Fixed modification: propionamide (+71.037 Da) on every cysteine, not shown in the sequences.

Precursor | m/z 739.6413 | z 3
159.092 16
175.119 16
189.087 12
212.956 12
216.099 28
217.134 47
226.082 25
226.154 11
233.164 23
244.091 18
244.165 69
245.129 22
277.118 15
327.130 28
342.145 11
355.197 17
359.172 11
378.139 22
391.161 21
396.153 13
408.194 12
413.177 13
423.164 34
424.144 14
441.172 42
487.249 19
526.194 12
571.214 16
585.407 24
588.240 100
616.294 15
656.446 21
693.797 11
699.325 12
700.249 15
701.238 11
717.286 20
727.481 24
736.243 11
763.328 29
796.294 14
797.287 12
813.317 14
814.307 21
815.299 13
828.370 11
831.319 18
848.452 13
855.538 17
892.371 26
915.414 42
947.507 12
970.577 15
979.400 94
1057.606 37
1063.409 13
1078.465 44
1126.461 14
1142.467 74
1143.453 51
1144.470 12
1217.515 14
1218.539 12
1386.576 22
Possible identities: {"(-17.03)-QNTNFENPFYSEM(+15.99)ENEPK": "99%"}
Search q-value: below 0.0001 | Protein: Low-density lipoprotein receptor-related protein 2 (LRP2, F1N6H1) | Position in protein: 4585-4602 | Protein's organism: Bos taurus | Precursor neutral mass: 2215.902 Da | Residues the ladder does not order: Q1-N2, P8-F9, N15-E16, P17-K18
Ions assigned:
588.240 → b5
979.400 → y8
1142.467 → y9
244.165 → y2
217.134 → PF-CO internal
1078.465 → y9-CH4SO
441.172 → b4
423.164 → b4-H2O
763.328 → y6
327.130 → b3
216.099 → NT internal
892.371 → y7
226.082 → b2
1386.576 → y11
245.129 → PF internal
391.161 → NFE internal
814.307 → b7-NH3
717.286 → b6
487.249 → y4
244.091 → EN internal
831.319 → b7
355.197 → y3-H2O
571.214 → b5-NH3
700.249 → b6-NH3
277.118 → FE internal
616.294 → y5
813.317 → b7-H2O
424.144 → b4-NH3
413.177 → a4
699.325 → y6-CH4SO
408.194 → PFY internal
226.154 → y2-H2O
693.797 → y11++
359.172 → NPF internal
828.370 → y7-CH4SO

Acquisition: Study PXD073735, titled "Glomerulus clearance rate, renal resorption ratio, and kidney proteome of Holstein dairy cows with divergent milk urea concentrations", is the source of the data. Origin (species): Bos taurus. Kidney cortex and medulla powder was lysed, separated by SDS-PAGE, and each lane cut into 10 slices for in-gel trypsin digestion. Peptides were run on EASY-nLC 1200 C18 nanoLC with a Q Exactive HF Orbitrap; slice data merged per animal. Sample details: strain: German Holstein; material: kidney cortex and medulla; medium: total mixed ration, 15% crude protein. Digestion of the proteins employed trypsin. The data come from Q Exactive HF.